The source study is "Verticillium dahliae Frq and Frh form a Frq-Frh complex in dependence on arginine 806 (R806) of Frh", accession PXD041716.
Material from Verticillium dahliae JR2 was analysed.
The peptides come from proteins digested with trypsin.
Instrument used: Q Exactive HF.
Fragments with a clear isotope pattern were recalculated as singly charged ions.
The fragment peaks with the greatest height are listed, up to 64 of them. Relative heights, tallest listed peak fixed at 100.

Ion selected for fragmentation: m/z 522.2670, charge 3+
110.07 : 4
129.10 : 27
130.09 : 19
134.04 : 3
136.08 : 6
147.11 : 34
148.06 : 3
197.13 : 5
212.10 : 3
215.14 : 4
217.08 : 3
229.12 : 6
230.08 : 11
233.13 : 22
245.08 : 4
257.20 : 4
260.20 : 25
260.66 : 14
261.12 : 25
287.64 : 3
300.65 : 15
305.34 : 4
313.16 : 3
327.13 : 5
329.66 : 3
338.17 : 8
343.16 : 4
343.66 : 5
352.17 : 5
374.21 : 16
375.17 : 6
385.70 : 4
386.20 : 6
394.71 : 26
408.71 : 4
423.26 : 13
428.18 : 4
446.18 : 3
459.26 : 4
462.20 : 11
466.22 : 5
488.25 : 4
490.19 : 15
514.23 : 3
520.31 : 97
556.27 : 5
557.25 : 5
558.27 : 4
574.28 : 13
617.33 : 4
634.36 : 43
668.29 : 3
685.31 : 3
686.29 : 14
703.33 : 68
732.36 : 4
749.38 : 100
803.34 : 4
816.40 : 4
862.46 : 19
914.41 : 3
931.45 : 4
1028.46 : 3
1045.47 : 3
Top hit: KKSDDELDNPYLK - high, 99%
Modifications: none
Monoisotopic mass: 1563.7781 Da
Protein match: DUF6699 domain-containing protein (BJF96_g31, A0A2J8EHD7)
Neutral mass: 1563.779 Da
Residues whose order the peaks leave open: S3-D4
Annotation: {"129.10": "b2²⁺", "130.09": "y1-NH3", "136.08": "Imm-Y", "147.11": "y1", "212.10": "int(NP)", "229.12": "int(LD)", "230.08": "int(DN)", "233.13": "int(PY-CO)", "245.08": "int(DE)", "257.20": "b2", "260.20": "y2", "260.66": "y4²⁺", "261.12": "int(PY)", "287.64": "b5²⁺", "327.13": "int(DNP)", "343.16": "b6-H2O²⁺", "343.66": "b6-NH3²⁺", "352.17": "b6²⁺", "374.21": "int(PYL)", "375.17": "int(NPY)", "408.71": "b7²⁺", "423.26": "y3", "459.26": "b4", "466.22": "b8²⁺", "488.25": "int(NPYL)", "490.19": "int(DNPY)", "514.23": "b9-H2O²⁺", "520.31": "y4", "556.27": "b5-H2O", "557.25": "b5-NH3", "574.28": "b5", "617.33": "y5-NH3", "634.36": "y5", "685.31": "b6-H2O", "686.29": "b6-NH3", "703.33": "b6", "732.36": "y6-NH3", "749.38": "y6", "816.40": "b7", "862.46": "y7", "914.41": "b8-NH3", "931.45": "b8", "1028.46": "b9-NH3", "1045.47": "b9"}